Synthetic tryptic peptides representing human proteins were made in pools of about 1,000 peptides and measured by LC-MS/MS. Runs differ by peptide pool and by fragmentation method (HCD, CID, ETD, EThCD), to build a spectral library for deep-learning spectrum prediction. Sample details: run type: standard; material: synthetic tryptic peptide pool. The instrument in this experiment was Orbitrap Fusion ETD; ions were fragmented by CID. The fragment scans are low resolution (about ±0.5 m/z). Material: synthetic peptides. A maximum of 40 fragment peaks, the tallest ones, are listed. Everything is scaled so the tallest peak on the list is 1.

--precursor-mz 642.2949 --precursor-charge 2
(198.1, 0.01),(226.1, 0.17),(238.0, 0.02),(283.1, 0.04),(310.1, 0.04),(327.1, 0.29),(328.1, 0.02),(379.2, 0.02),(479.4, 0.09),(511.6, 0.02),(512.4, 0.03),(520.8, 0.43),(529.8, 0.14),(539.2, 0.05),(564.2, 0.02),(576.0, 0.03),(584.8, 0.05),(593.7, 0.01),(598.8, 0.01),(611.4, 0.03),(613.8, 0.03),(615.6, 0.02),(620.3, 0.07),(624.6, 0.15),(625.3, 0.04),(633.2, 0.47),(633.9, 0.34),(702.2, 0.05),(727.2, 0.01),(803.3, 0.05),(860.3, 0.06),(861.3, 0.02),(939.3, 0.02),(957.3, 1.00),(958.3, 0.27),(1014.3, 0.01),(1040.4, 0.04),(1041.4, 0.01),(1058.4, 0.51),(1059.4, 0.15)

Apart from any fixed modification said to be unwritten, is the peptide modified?
Yes, as follows: carbamidomethylation on C8.

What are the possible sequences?
PQTPGTYC[Carbamidomethyl]FGR, 0.99

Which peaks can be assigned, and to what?
198.1 → a2
226.1 → b2
310.1 → b3-NH3
327.1 → b3
379.2 → y3
479.4 → y8 2+
520.8 → y9-H2O 2+
529.8 → y9 2+
539.2 → y4
564.2 → b6-H2O
584.8 → y10-H2O 2+
633.2 → precursor-H2O 2+
702.2 → y5
727.2 → b7-H2O
803.3 → y6
860.3 → y7
861.3 → y7 iso1
939.3 → y8-H2O
957.3 → y8
958.3 → y8 iso1
1040.4 → y9-H2O
1058.4 → y9
1059.4 → y9 iso1

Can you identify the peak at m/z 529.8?
m/z 529.8 is due to y9 2+, that is, the last 9 residues (TPGTYCFGR), charge 2+.

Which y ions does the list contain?
y3, y4, y5, y6, y7, y8 and y9.

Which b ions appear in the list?
b2 and b3.

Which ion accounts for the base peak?
Assignment for m/z 957.3: y8, i.e. the last 8 residues (PGTYCFGR), charge 1+.